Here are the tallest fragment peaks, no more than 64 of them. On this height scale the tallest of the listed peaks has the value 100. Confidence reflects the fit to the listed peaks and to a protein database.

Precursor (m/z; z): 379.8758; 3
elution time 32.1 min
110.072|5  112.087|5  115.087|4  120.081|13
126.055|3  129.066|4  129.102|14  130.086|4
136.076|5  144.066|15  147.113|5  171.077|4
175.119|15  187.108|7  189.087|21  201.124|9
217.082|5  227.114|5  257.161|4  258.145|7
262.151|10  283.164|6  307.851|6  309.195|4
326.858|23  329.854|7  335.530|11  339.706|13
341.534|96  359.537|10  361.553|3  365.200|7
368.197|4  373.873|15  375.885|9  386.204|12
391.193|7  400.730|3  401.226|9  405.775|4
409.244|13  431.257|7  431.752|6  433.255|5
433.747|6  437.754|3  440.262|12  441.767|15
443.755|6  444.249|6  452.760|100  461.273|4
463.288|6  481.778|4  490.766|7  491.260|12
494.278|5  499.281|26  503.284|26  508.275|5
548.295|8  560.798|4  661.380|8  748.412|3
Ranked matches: {"DTSRLFRSR": "near certain, 99%"}
Mods: none
Formula: C47H80N18O15
Monoisotopic mass: 1136.6051 Da
Explained intensity: 52%
Backbone bonds with an ion: 6 of 8
Precursor neutral mass: 1136.606 Da
Order not shown by the fragments: S3-R4, F6-R7
Peak identities: {"immonium R-NH3": 112.087, "immonium F": 120.081, "y1": 175.119, "a2": 189.087, "b2": 217.082, "y2": 262.151, "y4^2": 283.164, "y7^3": 307.851, "y5^2": 339.706, "y8^3": 341.534, "p-H2O^3": 373.873, "y3-NH3": 401.226, "y6-NH3^2": 409.244, "y7-NH3^2": 452.760, "y7^2": 461.273, "y8-NH3^2": 503.284, "y4-NH3": 548.295, "y5-NH3": 661.380}

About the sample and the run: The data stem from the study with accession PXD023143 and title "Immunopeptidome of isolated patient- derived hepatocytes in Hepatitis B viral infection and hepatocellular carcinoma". The sample derives from Homo sapiens. Conditions of this sample: extract: HLA-I bound peptides (immunoprecipitation). Enzyme field: none; sample not digested. The spectra come from Orbitrap Fusion Lumos, and fragmentation was by HCD.